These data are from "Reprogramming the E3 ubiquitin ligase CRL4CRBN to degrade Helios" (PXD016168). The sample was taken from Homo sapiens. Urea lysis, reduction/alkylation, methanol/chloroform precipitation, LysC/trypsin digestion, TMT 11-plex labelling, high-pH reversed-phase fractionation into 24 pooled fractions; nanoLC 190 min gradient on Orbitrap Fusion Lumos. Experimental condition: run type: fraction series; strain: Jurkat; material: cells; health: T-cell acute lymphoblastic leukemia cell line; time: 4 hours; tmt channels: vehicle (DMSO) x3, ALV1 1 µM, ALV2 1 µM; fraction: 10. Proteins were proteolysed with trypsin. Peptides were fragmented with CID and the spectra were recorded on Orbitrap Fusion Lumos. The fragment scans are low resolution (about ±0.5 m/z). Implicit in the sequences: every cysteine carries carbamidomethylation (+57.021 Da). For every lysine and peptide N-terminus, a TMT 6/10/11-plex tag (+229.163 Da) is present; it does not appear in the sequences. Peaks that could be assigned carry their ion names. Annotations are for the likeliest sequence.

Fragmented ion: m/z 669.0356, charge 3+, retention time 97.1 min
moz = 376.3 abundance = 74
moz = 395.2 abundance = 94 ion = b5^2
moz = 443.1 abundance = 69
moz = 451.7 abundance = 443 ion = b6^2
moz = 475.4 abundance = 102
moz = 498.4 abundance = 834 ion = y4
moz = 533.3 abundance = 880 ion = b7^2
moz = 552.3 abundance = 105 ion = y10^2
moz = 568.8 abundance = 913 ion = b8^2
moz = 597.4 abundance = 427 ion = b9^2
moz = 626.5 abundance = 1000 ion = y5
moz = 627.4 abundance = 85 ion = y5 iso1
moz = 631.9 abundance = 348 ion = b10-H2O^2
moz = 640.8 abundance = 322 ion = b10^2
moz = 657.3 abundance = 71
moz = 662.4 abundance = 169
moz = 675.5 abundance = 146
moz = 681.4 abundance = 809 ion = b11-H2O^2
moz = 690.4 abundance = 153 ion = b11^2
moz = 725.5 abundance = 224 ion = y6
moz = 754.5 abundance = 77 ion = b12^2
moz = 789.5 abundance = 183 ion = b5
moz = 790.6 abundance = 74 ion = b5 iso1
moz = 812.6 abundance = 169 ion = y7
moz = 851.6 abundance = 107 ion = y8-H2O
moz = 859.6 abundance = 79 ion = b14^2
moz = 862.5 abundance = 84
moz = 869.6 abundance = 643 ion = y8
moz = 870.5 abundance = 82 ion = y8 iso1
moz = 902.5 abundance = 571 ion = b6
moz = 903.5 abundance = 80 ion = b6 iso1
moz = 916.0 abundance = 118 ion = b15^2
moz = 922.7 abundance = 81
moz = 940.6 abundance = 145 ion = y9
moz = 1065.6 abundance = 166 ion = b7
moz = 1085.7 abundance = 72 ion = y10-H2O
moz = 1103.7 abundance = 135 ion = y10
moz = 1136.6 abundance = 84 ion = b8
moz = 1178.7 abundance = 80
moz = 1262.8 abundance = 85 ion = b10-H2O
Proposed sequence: STQQDIYAGSVQPILR
Match confidence: 0.99
Mods: only the fixed ones
Molecular formula: C85[13C]4H146N23[15N]O28
Precursor error: +0.3 ppm
Explained intensity: 92%
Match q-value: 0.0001
Protein match: Kinesin-like protein KIF22 (KIF22, Q14807)
Protein positions: 98-113
Precursor neutral mass: 2004.085 Da
Residues the ladder does not order: S1-D5, P13-I14